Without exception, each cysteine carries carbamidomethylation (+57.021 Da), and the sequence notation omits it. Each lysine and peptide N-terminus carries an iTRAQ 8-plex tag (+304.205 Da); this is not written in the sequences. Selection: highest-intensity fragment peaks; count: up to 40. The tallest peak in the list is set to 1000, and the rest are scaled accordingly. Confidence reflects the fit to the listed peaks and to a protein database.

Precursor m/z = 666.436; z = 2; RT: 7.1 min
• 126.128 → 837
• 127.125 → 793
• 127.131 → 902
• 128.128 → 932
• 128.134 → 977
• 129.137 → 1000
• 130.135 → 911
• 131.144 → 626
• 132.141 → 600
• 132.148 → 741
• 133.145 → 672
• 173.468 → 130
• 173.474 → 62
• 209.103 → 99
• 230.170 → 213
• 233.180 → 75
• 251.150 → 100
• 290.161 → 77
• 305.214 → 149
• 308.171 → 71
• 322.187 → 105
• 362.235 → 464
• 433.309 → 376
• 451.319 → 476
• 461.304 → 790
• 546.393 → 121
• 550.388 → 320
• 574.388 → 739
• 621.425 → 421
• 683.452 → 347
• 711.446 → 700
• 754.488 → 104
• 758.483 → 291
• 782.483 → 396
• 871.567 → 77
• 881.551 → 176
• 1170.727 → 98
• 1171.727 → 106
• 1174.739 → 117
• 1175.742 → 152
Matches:
1) GVLHAVK - 99%
Chemical formula: C47[13C]14H106N16[15N]2O14; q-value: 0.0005; Protein's organism: Saccharomyces cerevisiae; Neutral mass: 1330.857 Da
Interpreted peaks: {"451.319": "y1", "550.388": "y2", "621.425": "y3", "758.483": "y4", "871.567": "y5", "362.235": "b1", "461.304": "b2", "574.388": "b3", "711.446": "b4", "782.483": "b5", "881.551": "b6", "433.309": "a2", "546.393": "a3", "683.452": "a4", "754.488": "a5", "308.171": "internal-HAV", "322.187": "internal-LHA", "305.214": "intact tag"}

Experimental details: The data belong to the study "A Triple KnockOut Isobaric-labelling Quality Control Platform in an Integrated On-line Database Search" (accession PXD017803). The specimen is from Saccharomyces cerevisiae. Yeast digests labelled with TMTpro following the SL-TMT protocol; analysed on Orbitrap Fusion/Fusion Lumos by real-time search SPS-MS3 or high-resolution MS2. Peptides were generated by digestion with trypsin. Ions fragmented via HCD.